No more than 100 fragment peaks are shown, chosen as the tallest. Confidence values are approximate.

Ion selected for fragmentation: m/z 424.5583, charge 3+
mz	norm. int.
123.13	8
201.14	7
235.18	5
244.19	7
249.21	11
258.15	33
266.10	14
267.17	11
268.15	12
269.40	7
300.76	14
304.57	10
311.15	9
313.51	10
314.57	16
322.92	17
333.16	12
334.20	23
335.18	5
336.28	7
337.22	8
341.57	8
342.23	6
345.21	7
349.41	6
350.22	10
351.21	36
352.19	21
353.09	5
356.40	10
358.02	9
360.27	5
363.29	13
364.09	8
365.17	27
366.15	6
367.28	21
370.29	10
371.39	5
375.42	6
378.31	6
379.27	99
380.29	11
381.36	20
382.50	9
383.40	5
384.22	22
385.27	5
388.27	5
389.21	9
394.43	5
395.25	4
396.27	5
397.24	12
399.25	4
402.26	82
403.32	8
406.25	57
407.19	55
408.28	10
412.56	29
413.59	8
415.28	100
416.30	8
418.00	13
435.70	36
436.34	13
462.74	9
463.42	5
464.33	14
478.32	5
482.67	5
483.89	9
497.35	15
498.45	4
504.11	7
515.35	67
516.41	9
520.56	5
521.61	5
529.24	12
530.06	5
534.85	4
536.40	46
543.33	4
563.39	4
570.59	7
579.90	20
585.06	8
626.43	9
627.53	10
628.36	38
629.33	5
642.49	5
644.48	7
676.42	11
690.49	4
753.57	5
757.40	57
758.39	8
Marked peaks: y_2 = 244.19, y_3 = 345.21, y_4 = 402.26, y_5 = 515.35, y_5(2+) = 258.15, y_6 = 644.48, y_6(2+) = 322.92, b_4 = 529.24, b_5 = 628.36, b_6 = 757.40, b_6(2+) = 379.27, b_7(2+) = 435.70, b_8(2+) = 464.33, b_10(2+) = 563.39, y_4-H2O = 384.22, b_6-H2O(2+) or y_10(3+) = 370.29, y_4+i = 403.32, y_5+i = 516.41, b_4+i = 530.06, b_5+i = 629.33, b_6+i = 758.39
Call: YHVEVEIGTPK
Probability correct: 0.99
Formula: C58H90N14O18 | Precursor mass error: -2.1 ppm | Matched intensity: 36% | Bond coverage: 7 of 10 | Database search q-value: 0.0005 | Measured neutral mass: 1270.653 Da

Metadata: Recorded for this sample: run type: fraction series; organism: Methanosaeta and Candidatus Velamenicoccus archaeovorus (enrichment culture); material: cells; medium: methanogenic medium with limonene as carbon source; fraction: gel slice 01. enzyme=trypsin. Instrument: LTQ Orbitrap Velos (fragmentation by CID). The fragment scans are low resolution (about ±0.5 m/z).